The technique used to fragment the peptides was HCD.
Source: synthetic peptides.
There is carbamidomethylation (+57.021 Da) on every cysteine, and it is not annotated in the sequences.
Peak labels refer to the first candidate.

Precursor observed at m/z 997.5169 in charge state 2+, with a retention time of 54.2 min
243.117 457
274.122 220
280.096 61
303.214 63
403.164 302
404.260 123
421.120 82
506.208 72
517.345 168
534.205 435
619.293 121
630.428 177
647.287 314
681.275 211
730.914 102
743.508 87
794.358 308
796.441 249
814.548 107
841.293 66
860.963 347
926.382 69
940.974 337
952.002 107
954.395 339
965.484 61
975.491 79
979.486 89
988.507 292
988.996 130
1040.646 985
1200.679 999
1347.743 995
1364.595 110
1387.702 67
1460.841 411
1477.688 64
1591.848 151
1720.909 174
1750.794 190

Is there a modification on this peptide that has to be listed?
No, none.

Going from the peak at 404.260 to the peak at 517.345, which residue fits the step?
gap=113.085; residue=leucine or isoleucine (L/I); residue mass=113.084

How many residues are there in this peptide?
It contains 16 residues.

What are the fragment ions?
303.214,y2
404.260,y3
517.345,y4
630.428,y5
743.508,y6
814.548,y7
1040.646,y9
1200.679,y10
1347.743,y11
1460.841,y12
730.914,y12^2
1591.848,y13
796.441,y13^2
1720.909,y14
860.963,y14^2
940.974,y15^2
274.122,b2
403.164,b3
534.205,b4
647.287,b5
794.358,b6
954.395,b7
1364.595,b11
1477.688,b12
506.208,a4
619.293,a5
988.507,p-18^2
988.996,p-17^2
421.120,internal CEM

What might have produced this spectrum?
ICEMLFCPEAILLTRK (very strong)

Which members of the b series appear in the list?
b2, b3, b4, b5, b6, b7, b11 and b12.

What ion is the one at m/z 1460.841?
mz=1460.841; ion=y12; description=the last 12 residues (LFCPEAILLTRK), charge 1+